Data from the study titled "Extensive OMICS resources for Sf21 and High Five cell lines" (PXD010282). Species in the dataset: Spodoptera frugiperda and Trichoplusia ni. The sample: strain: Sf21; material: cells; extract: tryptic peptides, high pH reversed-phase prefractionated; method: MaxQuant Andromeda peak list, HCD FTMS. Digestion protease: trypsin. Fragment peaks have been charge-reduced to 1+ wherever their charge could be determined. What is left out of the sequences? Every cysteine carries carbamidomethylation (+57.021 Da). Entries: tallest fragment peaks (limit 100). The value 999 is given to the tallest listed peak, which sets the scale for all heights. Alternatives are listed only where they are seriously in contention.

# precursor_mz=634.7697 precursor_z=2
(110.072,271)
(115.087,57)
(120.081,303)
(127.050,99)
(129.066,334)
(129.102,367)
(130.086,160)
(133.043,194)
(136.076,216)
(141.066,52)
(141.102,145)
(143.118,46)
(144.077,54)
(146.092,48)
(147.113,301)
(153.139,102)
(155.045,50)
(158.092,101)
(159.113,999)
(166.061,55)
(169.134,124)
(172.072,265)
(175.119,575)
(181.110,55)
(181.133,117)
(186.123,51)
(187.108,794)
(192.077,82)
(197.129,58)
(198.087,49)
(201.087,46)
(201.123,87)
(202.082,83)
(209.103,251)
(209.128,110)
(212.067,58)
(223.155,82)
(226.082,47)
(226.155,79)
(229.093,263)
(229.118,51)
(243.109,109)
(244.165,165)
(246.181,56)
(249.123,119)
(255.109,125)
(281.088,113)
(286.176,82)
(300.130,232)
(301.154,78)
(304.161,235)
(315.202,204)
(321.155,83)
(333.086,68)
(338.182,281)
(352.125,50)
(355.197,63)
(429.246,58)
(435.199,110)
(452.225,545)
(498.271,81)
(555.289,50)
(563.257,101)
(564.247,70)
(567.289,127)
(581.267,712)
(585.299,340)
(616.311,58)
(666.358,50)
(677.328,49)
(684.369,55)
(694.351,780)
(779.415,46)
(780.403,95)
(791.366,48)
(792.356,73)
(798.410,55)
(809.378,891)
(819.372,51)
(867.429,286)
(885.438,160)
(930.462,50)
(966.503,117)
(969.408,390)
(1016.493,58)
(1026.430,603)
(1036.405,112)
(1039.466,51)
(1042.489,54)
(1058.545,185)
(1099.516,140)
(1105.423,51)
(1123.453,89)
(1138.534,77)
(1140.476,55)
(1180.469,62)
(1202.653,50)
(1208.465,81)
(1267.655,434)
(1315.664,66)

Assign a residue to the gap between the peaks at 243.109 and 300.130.
Delta = 57.021; match: glycine (G) (residue mass 57.021).

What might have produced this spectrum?
AGNGCDLENYR [confident, 99%]

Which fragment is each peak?
| m/z | ion |
|---|---|
| 129.066 | b2 |
| 133.043 | Imm-C(cam) |
| 136.076 | Imm-Y |
| 158.092 | y1-NH3 |
| 175.119 | y1 |
| 226.082 | b3-NH3 |
| 229.093 | internal GNG |
| 243.109 | b3 |
| 300.130 | b4 |
| 321.155 | y2-NH3 |
| 333.086 | internal GCD |
| 338.182 | y2 |
| 435.199 | y3-NH3 |
| 452.225 | y3 |
| 563.257 | y4-H2O |
| 564.247 | y4-NH3 |
| 581.267 | y4 |
| 677.328 | y5-NH3 |
| 694.351 | y5 |
| 791.366 | y6-H2O |
| 792.356 | y6-NH3 |
| 809.378 | y6 |
| 969.408 | y7 |
| 1026.430 | y8 |
| 1123.453 | y9-NH3 |
| 1140.476 | y9 |
| 1180.469 | y10-NH3 |

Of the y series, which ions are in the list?
y1, y2, y3, y4, y5, y6, y7, y8 and y9.

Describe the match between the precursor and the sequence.
Calculated m/z 634.7699 implies an error of -0.2 ppm.

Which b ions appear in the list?
b2, b3 and b4.

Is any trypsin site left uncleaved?
None.